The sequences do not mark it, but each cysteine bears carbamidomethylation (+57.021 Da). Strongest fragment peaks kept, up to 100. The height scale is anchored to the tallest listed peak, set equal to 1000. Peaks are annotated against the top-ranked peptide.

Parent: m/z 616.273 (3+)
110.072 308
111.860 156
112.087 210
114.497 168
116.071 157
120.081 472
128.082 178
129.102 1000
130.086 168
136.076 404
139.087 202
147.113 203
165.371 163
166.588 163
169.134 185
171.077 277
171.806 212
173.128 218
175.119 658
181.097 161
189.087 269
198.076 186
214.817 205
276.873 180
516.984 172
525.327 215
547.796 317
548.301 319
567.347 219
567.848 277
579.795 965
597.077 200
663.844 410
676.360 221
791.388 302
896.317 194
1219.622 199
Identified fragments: none made
Suggested sequence: no reliable match
Measured neutral mass: 1845.797 Da

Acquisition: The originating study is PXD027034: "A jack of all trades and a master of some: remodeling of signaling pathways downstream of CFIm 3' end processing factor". Sample from Homo sapiens. Conditions of this sample: material: cultured cells (cell line). Run on Q Exactive HF.